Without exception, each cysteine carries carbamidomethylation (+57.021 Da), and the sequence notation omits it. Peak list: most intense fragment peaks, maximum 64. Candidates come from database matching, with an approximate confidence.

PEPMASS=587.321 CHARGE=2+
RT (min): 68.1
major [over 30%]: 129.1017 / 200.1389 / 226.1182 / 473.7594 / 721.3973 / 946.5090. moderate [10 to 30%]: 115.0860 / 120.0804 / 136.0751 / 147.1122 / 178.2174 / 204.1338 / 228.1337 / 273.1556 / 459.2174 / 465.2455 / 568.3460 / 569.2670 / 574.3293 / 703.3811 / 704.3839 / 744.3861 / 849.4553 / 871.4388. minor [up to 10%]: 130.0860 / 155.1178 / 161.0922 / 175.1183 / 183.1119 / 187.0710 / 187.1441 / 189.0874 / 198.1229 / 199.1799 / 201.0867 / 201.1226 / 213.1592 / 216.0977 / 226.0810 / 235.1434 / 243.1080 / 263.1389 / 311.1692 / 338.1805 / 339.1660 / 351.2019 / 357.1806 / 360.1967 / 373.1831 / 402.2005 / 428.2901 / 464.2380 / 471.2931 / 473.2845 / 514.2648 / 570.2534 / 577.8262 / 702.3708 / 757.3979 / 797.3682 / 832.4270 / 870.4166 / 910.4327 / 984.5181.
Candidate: NIPQFTLANR (99%)
Modified residues: none
Chemical formula: C52H84N16O15
Monoisotopic mass: 1172.6302 Da
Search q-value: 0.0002
Order not shown by the fragments: N1-I2, A8-N9
Assignments: 175.1183: y1 +R; 360.1967: y3 +AN; 473.2845: y4 +L; 574.3293: y5 +T; 721.3973: y6 +F; 849.4553: y7 +Q; 946.5090: y8 +P; 473.7594: y8^2; 228.1337: b2 +NI; 703.3811: y6-H2O; 832.4270: y7-NH3; 465.2455: y8-NH3^2; 200.1389: a2; 198.1229: int. PQ-CO; 226.1182: int. PQ; 373.1831: int. PQF; 120.0804: immonium F

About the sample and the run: The biological material was derived from Homo sapiens. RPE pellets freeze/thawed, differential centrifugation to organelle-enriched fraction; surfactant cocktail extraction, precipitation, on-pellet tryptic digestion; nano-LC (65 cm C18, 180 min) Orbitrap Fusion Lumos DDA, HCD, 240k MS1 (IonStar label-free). Sample conditions: material: retinal pigment epithelium, organelle-enriched fraction; clinical group: early AMD (Minnesota Grading System stage 2). Digestion: trypsin. Which instrument? Orbitrap Fusion Lumos.